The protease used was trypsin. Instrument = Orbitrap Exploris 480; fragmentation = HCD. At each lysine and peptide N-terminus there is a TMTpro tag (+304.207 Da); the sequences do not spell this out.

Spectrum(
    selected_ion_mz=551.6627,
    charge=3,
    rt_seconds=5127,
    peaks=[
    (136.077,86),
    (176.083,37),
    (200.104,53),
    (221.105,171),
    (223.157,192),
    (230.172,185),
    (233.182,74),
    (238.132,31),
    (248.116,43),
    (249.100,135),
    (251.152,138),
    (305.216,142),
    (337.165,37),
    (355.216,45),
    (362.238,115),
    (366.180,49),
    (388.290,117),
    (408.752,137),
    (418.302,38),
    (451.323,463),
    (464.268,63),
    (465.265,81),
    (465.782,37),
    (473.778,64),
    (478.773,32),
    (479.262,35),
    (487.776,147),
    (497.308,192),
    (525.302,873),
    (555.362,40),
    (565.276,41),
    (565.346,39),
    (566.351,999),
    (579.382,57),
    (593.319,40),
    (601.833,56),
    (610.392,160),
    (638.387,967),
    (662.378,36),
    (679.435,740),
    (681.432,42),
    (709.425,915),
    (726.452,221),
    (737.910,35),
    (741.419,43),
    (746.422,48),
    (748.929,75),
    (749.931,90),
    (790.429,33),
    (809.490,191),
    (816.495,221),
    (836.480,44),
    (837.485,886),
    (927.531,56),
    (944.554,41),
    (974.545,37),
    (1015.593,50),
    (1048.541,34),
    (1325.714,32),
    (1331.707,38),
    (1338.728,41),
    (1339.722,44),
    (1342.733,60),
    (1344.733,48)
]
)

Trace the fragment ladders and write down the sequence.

The precursor sits at m/z 551.6627 with charge 3+, so the neutral mass is 1651.966 Da.

y series | from C-terminus | start H2O + H+ (19.018):
y1 451.323: +432.305 = K(+304.21)
y2 566.351: +115.028 = D
y3 679.435: +113.084 = L/I
y4 816.495: +137.060 = H
y5 944.554: +128.059 = Q
y6 1015.593: +71.039 = A
The whole peptide (MH+) lies 637.38 above the last y ion, matching an unread stretch

For the b series, read from the N-terminus and start from a proton (1.007):
b1 362.238: +361.231 = G with the terminal +304.21
b2 525.302: +163.064 = Y
b3 638.387: +113.085 = L/I
b4 709.425: +71.038 = A
b5 837.485: +128.060 = Q
b6 974.545: +137.060 = H
Gap from the last b ion to MH+ - H2O: 660.42 = an unread stretch

The peptide in the match is GYIAQHLDK, at 1651.954 Da by calculation. The masses do not tell L from I, so that choice is not read from the ladders.

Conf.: 0.99
Peaks accounted for: 136.077 [immonium Y] | 200.104 [int AQ] | 223.157 [int HL-CO] | 251.152 [int HL] | 305.216 [tag ion] | 337.165 [int AQH] | 362.238 [b1] | 366.180 [int HLD] | 408.752 [y4++] | 451.323 [y1] | 464.268 [y5-NH3++] | 478.773 [b6-H2O++] | 479.262 [b6-NH3++] | 487.776 [b6++] | 497.308 [a2] | 525.302 [b2] | 566.351 [y2] | 593.319 [b8-NH3++] | 601.833 [b8++] | 610.392 [a3] | 638.387 [b3] | 679.435 [y3] | 681.432 [a4] | 709.425 [b4] | 809.490 [a5] | 816.495 [y4] | 837.485 [b5] | 927.531 [y5-NH3] | 944.554 [y5] | 974.545 [b6] | 1015.593 [y6]